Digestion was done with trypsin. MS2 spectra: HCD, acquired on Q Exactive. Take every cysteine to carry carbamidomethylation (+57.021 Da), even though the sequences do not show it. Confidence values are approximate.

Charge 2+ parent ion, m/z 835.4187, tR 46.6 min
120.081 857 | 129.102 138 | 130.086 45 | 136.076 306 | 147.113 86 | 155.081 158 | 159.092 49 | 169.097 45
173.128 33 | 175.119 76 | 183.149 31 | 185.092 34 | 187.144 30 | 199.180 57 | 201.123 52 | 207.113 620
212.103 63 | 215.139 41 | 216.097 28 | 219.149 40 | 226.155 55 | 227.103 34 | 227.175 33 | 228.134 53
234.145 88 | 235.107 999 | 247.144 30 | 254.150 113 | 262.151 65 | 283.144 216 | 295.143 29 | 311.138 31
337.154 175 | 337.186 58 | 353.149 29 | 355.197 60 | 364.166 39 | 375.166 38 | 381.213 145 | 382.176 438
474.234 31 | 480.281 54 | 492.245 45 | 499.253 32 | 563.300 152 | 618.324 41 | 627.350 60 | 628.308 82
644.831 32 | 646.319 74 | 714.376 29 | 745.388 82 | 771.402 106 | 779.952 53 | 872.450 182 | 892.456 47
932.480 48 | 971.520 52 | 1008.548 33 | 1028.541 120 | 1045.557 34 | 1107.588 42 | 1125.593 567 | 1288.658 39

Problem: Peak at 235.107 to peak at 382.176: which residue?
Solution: The residue matching the gap of 147.069 is phenylalanine (F), residue mass 147.068.

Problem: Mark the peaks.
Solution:
147.113 → y1
234.145 → y2
381.213 → y3
480.281 → y4
627.350 → y5
714.376 → y6
771.402 → y7
872.450 → y8
971.520 → y9
1028.541 → y10
1125.593 → y11
563.300 → y11++
1288.658 → y12
644.831 → y12++
235.107 → b2
382.176 → b3
129.102 → y1-H2O
130.086 → y1-NH3
1107.588 → y11-H2O
364.166 → b3-H2O
207.113 → a2
155.081 → internal PG
173.128 → internal VT-CO
201.123 → internal VT
219.149 → internal FV-CO
247.144 → internal FV
254.150 → internal PGV
283.144 → internal FY-CO
295.143 → internal FF
311.138 → internal FY
355.197 → internal PGVT
499.253 → internal PGVTGS
120.081 → imm F
136.076 → imm Y

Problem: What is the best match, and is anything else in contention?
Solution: SFFYPGVTGSFVFSK
Match probability: 99%

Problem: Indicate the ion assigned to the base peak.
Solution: The peak at m/z 235.107 is b2: the first 2 residues (SF), charge 1+.

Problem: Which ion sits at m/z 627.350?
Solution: m/z 627.350: y5, the last 5 residues (FVFSK), charge 1+.

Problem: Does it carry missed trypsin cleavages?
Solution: None.